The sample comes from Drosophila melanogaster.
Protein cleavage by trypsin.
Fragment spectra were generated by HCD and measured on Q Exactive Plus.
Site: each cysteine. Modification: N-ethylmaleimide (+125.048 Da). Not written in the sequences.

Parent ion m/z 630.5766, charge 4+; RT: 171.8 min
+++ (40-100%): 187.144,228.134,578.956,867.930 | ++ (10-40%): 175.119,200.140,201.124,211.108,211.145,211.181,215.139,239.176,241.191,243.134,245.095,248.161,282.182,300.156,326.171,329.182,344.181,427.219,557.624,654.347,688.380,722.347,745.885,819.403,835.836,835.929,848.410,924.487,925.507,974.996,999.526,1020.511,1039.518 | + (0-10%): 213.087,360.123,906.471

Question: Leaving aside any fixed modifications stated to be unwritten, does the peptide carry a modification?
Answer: Yes, it carries oxidation on M9.

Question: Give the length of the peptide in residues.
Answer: Length: 22 residues.

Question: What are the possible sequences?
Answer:
1. VQTLETLPM[Oxidation]DFTKPHAFDALTK [confident, 99%]

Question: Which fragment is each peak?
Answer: {"y15 2+": 867.930, "y15 3+": 578.956, "int TL-CO": 187.144, "b2": 228.134, "y9": 999.526, "y15-CH4SO 2+": 835.929, "int TL": 215.139, "y18 2+": 1039.518, "b2-NH3": 211.108, "y2": 248.161, "b6-H2O": 654.347, "int LP": 211.145, "y14 2+": 819.403, "y17 2+": 974.996, "b3": 329.182, "int TLE-H2O": 326.171, "y13 2+": 745.885, "int PM[Oxidation]": 245.095, "int TLE": 344.181, "a2": 200.140, "int LE": 243.134, "int DAL": 300.156, "int PM[Oxidation]D": 360.123}

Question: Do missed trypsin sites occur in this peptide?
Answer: The peptide contains none.

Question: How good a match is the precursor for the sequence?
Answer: Theoretical m/z 630.5767; mass error -0.2 ppm.

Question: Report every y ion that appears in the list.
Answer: y2, y9, y13, y14, y15, y17 and y18.

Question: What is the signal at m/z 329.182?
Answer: The m/z 329.182 peak is b3, meaning the first 3 residues (VQT), charge 1+.